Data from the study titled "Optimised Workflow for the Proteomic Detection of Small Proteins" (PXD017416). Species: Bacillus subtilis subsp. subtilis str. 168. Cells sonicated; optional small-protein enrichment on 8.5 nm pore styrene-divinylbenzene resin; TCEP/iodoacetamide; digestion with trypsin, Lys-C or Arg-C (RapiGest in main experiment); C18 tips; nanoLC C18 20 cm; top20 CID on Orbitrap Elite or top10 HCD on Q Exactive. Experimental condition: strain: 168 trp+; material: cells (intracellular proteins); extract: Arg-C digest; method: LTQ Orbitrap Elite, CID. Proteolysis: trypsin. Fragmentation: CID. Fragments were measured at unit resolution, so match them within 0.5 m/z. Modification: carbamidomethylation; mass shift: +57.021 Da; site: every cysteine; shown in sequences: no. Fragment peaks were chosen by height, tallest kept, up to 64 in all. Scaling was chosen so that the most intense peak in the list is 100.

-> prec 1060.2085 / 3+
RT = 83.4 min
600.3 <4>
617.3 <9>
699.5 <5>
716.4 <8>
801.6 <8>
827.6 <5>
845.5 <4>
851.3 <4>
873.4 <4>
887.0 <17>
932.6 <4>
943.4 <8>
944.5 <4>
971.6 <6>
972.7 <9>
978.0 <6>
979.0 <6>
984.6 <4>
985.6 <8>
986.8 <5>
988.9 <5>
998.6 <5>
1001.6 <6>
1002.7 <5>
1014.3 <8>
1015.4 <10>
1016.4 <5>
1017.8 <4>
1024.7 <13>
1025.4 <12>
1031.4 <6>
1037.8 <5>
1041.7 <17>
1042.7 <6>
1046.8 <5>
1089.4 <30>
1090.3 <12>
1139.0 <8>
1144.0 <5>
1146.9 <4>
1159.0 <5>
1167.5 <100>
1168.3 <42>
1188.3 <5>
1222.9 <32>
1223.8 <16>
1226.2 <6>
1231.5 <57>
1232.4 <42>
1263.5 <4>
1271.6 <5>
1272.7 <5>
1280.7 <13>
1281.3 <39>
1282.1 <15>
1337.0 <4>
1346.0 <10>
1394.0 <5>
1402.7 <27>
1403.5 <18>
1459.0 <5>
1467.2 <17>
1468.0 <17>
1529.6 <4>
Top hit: MIENEVQGVEYIAVNTDAQ[+0.9840]ALNLSKAEVK as its M+1 isotope
Reliability: high
Modified residues: deamidation on Q19
Molecular formula: C137H225N35O49S
Theoretical neutral mass: 3176.5911 Da
Intensity explained: 51%
Bond coverage: 11 of 28
From protein: Cell division protein FtsZ (ftsZ, P17865)
Protein's organism: Bacillus subtilis
Neutral mass: 3177.604 Da (M+1 peak)
Residues the ladder does not order: M1-N4, V9-E10, I12-N15, T16-D17, Q19-A20, L21-K29
Annotation:
m/z 600.3: b5-NH3
m/z 617.3: b5
m/z 716.4: b6
m/z 845.5: b15²⁺
m/z 887.0: y17²⁺ or b16-H2O²⁺
m/z 943.4: y18²⁺
m/z 984.6: y9-NH3
m/z 988.9: b18²⁺
m/z 1001.6: y9
m/z 1025.4: y19²⁺
m/z 1089.4: b20²⁺ or y20²⁺
m/z 1139.0: y21²⁺
m/z 1167.5: y22²⁺
m/z 1222.9: y23-H2O²⁺
m/z 1231.5: y23²⁺
m/z 1272.7: y12
m/z 1281.3: y24²⁺
m/z 1346.0: y25²⁺
m/z 1402.7: y26²⁺ or b26²⁺
m/z 1467.2: y27²⁺ or b27²⁺